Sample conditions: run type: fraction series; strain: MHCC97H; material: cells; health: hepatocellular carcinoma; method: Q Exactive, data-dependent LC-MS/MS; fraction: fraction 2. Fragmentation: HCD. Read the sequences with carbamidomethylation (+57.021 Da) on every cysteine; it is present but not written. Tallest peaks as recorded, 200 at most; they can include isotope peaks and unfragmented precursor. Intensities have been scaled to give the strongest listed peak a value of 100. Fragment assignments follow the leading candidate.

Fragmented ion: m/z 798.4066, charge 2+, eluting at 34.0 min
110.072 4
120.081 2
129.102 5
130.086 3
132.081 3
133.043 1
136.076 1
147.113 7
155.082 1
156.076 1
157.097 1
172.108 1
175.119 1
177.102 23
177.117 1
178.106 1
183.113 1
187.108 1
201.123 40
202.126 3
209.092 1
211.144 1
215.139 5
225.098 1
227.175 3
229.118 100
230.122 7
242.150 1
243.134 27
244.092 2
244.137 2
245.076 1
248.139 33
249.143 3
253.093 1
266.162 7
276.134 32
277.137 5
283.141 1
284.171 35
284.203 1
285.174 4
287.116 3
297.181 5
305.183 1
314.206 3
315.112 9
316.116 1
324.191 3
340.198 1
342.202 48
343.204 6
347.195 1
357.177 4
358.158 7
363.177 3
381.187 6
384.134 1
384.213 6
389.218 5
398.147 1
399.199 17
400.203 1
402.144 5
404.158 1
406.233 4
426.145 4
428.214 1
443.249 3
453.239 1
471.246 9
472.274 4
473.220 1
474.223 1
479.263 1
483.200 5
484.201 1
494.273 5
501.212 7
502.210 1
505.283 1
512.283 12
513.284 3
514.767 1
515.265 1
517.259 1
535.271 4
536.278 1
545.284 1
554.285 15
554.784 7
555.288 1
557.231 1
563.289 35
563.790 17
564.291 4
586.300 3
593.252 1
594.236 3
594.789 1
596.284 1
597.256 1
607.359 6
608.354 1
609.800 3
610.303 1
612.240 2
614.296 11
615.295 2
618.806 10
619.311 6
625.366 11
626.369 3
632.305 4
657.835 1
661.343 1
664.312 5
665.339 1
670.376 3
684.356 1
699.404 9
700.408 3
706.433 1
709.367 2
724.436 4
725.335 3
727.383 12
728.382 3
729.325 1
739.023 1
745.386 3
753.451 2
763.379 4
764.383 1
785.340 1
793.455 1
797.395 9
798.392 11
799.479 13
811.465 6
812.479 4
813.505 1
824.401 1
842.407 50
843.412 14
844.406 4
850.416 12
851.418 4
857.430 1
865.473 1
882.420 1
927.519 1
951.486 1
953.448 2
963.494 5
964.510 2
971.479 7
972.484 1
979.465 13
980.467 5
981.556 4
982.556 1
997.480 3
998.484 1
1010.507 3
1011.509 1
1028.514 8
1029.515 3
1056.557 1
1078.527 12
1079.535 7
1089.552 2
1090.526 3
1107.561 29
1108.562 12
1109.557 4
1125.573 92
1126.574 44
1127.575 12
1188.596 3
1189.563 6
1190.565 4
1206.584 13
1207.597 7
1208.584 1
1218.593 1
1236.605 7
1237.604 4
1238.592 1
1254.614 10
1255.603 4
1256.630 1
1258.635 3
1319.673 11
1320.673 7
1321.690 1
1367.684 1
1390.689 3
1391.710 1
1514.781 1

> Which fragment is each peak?
229.118 (b_2), 1125.573 (y_10), 342.202 (b_3), 1126.574 (y_10 iso1), 201.123 (a_2), 563.289 (y_10^2), 284.171 (y_2), 1107.561 (y_10-H2O), 243.134 (internal LE), 399.199 (y_3), 563.790 (y_10^2 iso1), 554.285 (y_10-H2O^2), 1108.562 (y_10-H2O iso1), 512.283 (y_4), 1127.575 (y_10 iso2), 614.296 (internal PGCSVL), 625.366 (y_5), 1254.614 (y_11), 618.806 (y_11-H2O^2), 471.246 (b_4), 315.112 (internal PGC), 1028.514 (y_9), 501.212 (internal PGCSV), 266.162 (y_2-H2O), 230.122 (b_2 iso1), 1236.605 (y_11-H2O), 554.784 (y_10-H2O^2 iso1), 147.113 (y_1), 381.187 (y_3-H2O), 811.465 (y_7), 343.204 (b_3 iso1), 619.311 (y_11-H2O^2 iso1), 215.139 (internal LE-CO), 494.273 (y_4-H2O), 402.144 (internal PGCS), 129.102 (y_1-H2O), 564.291 (y_10^2 iso2), 724.436 (y_6), 285.174 (y_2 iso1), 1237.604 (y_11-H2O iso1), 406.233 (y_7^2), 1109.557 (y_10-H2O iso2), 110.072 (imm H), 1010.507 (y_9-H2O), 324.191 (b_3-H2O), 443.249 (a_4), 626.369 (y_5 iso1), 227.175 (internal LL), 513.284 (y_4 iso1), 130.086 (y_1-NH3), 314.206 (a_3), 202.126 (a_2 iso1), 1029.515 (y_9 iso1), 244.137 (internal LE iso1), 615.295 (internal PGCSVL iso1), 404.158 (internal GCSV), 555.288 (y_10-H2O^2 iso2), 479.263 (internal LLN[+0.9840]H), 400.203 (y_3 iso1), 1011.509 (y_9-H2O iso1), 155.082 (internal PG), 793.455 (y_7-H2O), 514.767 (y_9^2), 316.116 (internal PGC iso1), 225.098 (internal N[+0.9840]H-CO), 515.265 (y_9^2 iso1), 187.108 (internal SV), 684.356 (y_12^2), 453.239 (b_4-H2O), 253.093 (internal N[+0.9840]H), 133.043 (imm C(cam))

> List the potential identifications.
{"DLLEPGCSVLLN[+0.9840]HK": "near certain, 99%"}